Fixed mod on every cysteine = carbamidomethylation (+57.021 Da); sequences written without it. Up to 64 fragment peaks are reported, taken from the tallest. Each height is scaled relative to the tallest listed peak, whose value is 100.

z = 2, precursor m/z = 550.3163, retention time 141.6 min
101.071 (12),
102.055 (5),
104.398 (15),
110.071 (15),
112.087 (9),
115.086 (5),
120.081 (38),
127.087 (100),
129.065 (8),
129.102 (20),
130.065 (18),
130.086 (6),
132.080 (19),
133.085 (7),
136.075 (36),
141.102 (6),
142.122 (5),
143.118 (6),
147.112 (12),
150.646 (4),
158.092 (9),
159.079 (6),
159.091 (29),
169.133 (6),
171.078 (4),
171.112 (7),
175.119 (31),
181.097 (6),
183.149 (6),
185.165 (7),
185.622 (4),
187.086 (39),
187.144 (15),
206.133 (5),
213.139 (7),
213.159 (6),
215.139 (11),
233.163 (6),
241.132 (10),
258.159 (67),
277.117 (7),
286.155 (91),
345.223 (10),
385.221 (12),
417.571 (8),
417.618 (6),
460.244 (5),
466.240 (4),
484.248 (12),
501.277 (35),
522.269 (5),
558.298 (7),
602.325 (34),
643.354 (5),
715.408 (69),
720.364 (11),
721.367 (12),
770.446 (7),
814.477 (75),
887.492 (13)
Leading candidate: VWVLTPTGAR
Confidence in the match: 0.99
Chemical formula: C51H82N14O13
Error: -0.5 ppm
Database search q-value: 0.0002
Protein match: Molybdopterin oxidoreductase (L490_1927, A0ABR4RCN0)
Organism: Bordetella bronchiseptica
Precursor neutral mass: 1098.618 Da
What each peak is:
175.12 → y1
501.28 → y5
602.33 → y6
715.41 → y7
814.48 → y8
286.16 → b2
385.22 → b3
158.09 → y1-NH3
484.25 → y5-NH3
258.16 → a2
101.07 → internal GA-CO
129.07 → internal GA
185.17 → internal VL-CO
187.14 → internal LT-CO
213.16 → internal VL
215.14 → internal LT
112.09 → imm. R-NH3
159.09 → imm. W

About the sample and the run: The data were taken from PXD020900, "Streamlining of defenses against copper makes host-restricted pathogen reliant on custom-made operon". Organism of origin: Bordetella bronchiseptica. The proteins underwent trypsin digestion. The mass spectrometer used for acquisition was Q Exactive.